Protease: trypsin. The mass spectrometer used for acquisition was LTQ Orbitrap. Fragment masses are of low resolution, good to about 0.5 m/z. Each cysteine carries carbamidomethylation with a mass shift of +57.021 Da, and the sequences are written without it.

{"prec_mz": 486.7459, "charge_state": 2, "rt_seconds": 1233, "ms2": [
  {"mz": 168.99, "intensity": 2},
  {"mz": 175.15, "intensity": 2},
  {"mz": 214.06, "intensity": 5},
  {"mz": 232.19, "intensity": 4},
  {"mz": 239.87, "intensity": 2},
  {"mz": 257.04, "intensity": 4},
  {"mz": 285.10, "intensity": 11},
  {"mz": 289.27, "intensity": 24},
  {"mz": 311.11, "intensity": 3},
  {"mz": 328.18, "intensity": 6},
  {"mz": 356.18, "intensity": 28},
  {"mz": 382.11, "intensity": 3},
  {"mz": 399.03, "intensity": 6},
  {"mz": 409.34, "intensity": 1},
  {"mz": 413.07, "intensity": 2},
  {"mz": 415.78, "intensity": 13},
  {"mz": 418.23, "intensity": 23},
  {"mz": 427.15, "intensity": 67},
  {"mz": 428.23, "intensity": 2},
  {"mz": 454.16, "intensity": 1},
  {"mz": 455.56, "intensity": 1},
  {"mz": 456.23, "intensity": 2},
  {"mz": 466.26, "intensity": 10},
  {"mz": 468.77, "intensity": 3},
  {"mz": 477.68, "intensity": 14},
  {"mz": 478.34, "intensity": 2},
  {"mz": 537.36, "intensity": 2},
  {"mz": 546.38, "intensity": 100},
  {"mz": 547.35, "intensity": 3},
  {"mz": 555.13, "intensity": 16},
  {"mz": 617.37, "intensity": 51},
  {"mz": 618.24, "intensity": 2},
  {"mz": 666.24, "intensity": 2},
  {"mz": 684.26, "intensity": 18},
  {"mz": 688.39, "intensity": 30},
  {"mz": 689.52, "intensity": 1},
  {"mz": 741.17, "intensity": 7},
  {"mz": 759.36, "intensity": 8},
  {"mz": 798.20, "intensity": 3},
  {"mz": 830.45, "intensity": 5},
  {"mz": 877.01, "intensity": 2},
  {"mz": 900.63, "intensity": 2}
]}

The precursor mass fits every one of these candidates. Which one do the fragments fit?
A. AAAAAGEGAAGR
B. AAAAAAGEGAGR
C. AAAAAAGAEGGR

Answer: C (AAAAAAGAEGGR).

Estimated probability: 99%
Peak identities: y1 at 175.15; y2 at 232.19; y3 at 289.27; y4 at 418.23; y6 at 546.38; y7 at 617.37; y8 at 688.39; y9 at 759.36; y10 at 830.45; y10++ at 415.78; b4 at 285.10; b5 at 356.18; b6 at 427.15; b8 at 555.13; b9 at 684.26; b11 at 798.20; b7-H2O at 466.26; b8-H2O at 537.36; a4 at 257.04; a5 at 328.18; a7 at 456.23; p-H2O++ at 477.68; b6 isotope at 428.23; y6 isotope at 547.35; y7 isotope at 618.24; y8 isotope at 689.52